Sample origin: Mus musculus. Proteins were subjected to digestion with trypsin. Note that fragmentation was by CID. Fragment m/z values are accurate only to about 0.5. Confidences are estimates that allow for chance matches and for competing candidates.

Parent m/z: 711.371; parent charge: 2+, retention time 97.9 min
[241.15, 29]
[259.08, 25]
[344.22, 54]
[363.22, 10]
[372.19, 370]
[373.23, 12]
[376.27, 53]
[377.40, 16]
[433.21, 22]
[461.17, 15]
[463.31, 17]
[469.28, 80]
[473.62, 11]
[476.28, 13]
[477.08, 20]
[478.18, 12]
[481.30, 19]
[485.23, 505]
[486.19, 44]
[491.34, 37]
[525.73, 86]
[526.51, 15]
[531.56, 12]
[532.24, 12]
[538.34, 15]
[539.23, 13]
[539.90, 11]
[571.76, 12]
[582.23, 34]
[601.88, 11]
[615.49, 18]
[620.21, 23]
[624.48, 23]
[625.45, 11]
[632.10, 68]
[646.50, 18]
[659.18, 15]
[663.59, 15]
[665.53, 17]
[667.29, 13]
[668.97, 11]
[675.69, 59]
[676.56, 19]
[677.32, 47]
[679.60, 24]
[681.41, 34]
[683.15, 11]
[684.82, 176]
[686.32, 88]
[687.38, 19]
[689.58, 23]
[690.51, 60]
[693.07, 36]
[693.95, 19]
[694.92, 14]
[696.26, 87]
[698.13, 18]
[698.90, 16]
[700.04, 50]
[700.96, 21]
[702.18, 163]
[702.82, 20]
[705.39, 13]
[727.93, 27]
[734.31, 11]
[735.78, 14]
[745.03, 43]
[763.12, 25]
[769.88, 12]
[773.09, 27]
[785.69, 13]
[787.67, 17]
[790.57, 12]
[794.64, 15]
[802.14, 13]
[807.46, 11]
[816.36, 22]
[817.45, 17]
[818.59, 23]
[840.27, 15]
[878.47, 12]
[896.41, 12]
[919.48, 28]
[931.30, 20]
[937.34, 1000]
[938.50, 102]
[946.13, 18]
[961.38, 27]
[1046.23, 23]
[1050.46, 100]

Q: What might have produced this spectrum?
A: (+42.01)-SEILPYGEDK(+229.16) (prob. 0.99)

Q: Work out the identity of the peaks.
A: y6 at 937.34; b4 at 485.23; b3 at 372.19; precursor-H2O 2+ at 702.18; y6 13C at 938.50; y7 at 1050.46; y7 2+ at 525.73; y6 2+ at 469.28; a3 at 344.22; y1 at 376.27; y4 at 677.32; b4 13C at 486.19; y2 at 491.34; b5 at 582.23; b2-H2O at 241.15; y6-H2O at 919.48; b2 at 259.08; y3 at 620.21; b9 at 1046.23; y1 13C at 377.40; b3 13C at 373.23

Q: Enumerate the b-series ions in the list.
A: b2, b3, b4, b5 and b9.

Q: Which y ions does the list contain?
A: y1, y2, y3, y4, y6 and y7.

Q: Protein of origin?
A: Calcium/calmodulin-dependent protein kinase II inhibitor 2 (Camk2n2, Q78WH7), residues 2 to 11.